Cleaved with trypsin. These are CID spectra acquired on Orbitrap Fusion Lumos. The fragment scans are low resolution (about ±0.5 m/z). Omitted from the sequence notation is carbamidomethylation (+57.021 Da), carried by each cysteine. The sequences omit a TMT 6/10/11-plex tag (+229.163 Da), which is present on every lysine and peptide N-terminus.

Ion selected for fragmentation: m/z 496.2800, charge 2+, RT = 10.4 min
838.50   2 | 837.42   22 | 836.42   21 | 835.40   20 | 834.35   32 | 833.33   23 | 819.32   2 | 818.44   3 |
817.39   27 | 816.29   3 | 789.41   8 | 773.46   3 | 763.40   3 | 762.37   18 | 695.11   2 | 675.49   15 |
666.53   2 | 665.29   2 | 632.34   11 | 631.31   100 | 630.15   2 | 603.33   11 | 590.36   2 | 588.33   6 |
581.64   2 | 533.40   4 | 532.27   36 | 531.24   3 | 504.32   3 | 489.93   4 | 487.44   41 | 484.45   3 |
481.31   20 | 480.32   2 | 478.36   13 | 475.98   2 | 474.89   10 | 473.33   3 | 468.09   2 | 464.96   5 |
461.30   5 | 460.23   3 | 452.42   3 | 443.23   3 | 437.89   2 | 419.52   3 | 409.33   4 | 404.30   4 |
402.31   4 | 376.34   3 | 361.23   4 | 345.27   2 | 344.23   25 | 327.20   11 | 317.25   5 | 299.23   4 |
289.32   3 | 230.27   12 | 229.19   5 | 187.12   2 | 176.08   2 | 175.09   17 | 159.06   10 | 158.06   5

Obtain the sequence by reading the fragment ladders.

The neutral mass of the precursor (m/z 496.2800, 2+) is 990.545 Da.

The y series goes from the C-terminus, and its starting value is water plus a proton (19.018):
y1 175.09: +156.07 = R
y2 361.23: +186.14 = W
y3 460.23: +99.00 = V
y4 531.24: +71.01 = A
y5 588.33: +57.09 = G
y6 675.49: +87.16 = S
Delta (MH+ - last y): 316.06 = S with the terminal +229.16

b ions: N-terminus first, starting mass one proton (1.007):
b1 317.25: +316.24 = S with the terminal +229.16
b2 404.30: +87.05 = S
b3 461.30: +57.00 = G
b4 532.27: +70.97 = A
b5 631.31: +99.04 = V
b6 817.39: +186.08 = W
Subtract the last b ion from the whole peptide (MH+, less water): 156.15 = R

The match is the peptide SSGAVWR. Its calculated mass is 990.545 Da.

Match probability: 99%
Fragment assignments:
158.06 y1-NH3
159.06 imm W
175.09 y1
317.25 b1
344.23 y2-NH3
361.23 y2
404.30 b2
460.23 y3
461.30 b3
487.44 precursor-H2O(2+)
504.32 a4
531.24 y4
532.27 b4
533.40 b4+i
588.33 y5
603.33 a5
631.31 b5
632.34 b5+i
675.49 y6
789.41 a6
817.39 b6
818.44 b6+i